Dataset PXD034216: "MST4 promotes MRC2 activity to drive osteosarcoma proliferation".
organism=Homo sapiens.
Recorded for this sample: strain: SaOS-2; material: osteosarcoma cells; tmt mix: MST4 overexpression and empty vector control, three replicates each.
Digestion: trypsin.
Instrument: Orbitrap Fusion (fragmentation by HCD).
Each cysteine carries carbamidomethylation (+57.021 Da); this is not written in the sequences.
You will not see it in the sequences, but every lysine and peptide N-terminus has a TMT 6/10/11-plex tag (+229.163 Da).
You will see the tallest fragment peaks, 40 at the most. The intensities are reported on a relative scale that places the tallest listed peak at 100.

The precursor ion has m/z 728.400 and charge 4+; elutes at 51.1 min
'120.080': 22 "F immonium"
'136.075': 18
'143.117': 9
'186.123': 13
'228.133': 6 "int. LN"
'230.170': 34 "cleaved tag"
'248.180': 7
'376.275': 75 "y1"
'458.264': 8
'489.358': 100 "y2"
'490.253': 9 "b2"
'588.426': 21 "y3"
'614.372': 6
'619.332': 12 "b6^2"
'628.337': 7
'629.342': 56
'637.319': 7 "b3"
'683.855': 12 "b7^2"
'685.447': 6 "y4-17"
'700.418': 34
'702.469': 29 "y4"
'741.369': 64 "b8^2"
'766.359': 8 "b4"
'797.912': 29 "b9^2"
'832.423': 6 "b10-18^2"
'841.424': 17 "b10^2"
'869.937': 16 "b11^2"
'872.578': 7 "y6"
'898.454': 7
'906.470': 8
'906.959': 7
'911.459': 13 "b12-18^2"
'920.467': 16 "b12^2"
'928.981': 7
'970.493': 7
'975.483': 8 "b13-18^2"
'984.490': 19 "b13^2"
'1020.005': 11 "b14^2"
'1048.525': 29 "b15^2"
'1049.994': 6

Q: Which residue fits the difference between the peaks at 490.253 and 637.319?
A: The interval measures 147.066 and matches phenylalanine (F), residue mass 147.068.

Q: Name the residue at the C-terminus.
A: K (lysine).

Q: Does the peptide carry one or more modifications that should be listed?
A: No, none to report.

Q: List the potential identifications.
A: MEFENKEDLSGTQAGLNVIK
P(correct): 0.99

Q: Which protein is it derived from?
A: Cilia- and flagella-associated protein 298 (CFAP298, P57076), residues 166 to 185.

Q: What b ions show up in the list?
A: b2, b3, b4, b6, b7, b8, b9, b10, b11, b12, b13, b14 and b15.